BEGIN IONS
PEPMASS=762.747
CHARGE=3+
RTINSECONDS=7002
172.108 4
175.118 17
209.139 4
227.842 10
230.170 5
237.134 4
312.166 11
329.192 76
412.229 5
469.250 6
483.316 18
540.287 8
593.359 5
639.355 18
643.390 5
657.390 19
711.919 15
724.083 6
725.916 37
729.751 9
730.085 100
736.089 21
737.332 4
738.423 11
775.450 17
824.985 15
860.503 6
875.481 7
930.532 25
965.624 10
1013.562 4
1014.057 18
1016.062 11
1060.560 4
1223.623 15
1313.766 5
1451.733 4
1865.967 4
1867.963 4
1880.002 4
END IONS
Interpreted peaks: y1 175.118, y3 329.192, y7 737.332, b3 965.624, b3++ 483.316, b5++ 593.359, b6 1313.766, b6++ 657.390, b7++ 725.916, b8++ 775.450, b9++ 824.985, b10++ 860.503, y3-NH3 312.166, y4-H3PO4 412.229, y5-H3PO4 469.250, y6-H3PO4 540.287, y7-H3PO4 639.355, y8-H3PO4 738.423, y9-H3PO4 875.481, y11-H3PO4 1060.560, y12-H3PO4 1223.623, y14-H3PO4 1451.733, b12-H3PO4++ 930.532, precursor-H3PO4+++ 730.085, int HV-CO 209.139, int HV 237.134
Leading candidate: [TMTpro]-K[TMTpro]LDYGQHVVAGT[Phospho]PGR
Reliability: confident, 99%
Modified residues: a TMTpro tag on the N-terminus, a TMTpro tag on K1 and phosphorylation on T12
Elemental formula: C86[13C]14H163N24[15N]4O30P
Share of listed intensity explained: 79%
Backbone bonds with an ion: 9 of 14
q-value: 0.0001
Observed mass: 2285.219 Da
Order not fixed by the main ion series: K1-D3, Y4-G5, G11-T12, P13-G14

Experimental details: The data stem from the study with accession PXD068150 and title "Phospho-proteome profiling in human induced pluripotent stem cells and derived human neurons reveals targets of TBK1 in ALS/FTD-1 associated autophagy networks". Derived from Homo sapiens. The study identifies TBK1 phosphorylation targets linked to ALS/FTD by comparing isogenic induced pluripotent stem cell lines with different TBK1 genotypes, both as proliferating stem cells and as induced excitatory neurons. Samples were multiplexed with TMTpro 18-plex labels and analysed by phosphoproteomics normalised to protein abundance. Sample conditions: method: TMTpro 18-plex, Orbitrap HCD MS2. Protein cleavage by trypsin. Fragmentation type: HCD.